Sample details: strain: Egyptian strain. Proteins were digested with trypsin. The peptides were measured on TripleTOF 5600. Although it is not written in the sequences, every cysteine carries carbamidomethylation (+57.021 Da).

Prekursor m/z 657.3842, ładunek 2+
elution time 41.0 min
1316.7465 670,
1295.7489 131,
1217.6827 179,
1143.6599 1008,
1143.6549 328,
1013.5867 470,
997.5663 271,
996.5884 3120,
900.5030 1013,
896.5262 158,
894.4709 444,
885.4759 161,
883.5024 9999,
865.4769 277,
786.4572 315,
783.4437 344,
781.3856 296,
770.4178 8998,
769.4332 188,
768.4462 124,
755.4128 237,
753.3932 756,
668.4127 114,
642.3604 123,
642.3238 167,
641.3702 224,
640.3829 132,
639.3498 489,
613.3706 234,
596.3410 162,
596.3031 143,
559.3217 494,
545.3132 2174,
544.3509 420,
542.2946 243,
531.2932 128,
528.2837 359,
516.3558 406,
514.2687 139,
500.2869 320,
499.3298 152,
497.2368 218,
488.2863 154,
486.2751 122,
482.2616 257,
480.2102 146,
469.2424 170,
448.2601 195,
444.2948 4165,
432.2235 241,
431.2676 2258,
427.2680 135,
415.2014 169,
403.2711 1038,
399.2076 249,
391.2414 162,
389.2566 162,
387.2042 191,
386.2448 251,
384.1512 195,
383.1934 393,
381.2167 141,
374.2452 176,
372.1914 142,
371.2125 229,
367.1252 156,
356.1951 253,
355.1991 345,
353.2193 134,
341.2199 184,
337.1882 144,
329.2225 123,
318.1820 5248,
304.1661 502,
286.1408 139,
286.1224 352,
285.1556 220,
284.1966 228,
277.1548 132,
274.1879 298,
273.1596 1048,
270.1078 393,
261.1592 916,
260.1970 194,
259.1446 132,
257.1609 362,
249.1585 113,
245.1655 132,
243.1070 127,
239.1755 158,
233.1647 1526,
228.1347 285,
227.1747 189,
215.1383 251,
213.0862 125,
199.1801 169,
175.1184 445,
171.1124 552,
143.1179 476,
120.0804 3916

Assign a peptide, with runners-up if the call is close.
1) GLFIINPDGIVR, firm

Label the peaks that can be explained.
imm. F = 120.0804, a2 = 143.1179, b2 = 171.1124, y1 = 175.1184, int II-CO = 199.1801, int PD = 213.0862, int II = 227.1747, int IN = 228.1347, int LF-CO = 233.1647, y2-NH3 = 257.1609, int LF = 261.1592, int PDG = 270.1078, y2 = 274.1879, int DGI = 286.1408, b3 = 318.1820, int IIN = 341.2199, int LFI = 374.2452, int PDGI = 383.1934, int NPDG = 384.1512, a4 = 403.2711, y4-NH3 = 427.2680, b4 = 431.2676, y4 = 444.2948, int PDGIV = 482.2616, int FIIN = 488.2863, a5 = 516.3558, y5-NH3 = 542.2946, b5 = 544.3509, y5 = 559.3217, y6-NH3 = 639.3498, b6-H2O = 640.3829, b6-NH3 = 641.3702, y7-NH3 = 753.3932, y7 = 770.4178, y8 = 883.5024, y9 = 996.5884, y10 = 1143.6549

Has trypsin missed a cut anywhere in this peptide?
Count: 0.

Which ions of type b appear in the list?
b2, b3, b4 and b5.

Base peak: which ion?
The annotation at m/z 883.5024 is y8, which stands for the last 8 residues (INPDGIVR), charge 1+.

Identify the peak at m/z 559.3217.
m/z 559.3217, ion y5, the last 5 residues (DGIVR), charge 1+.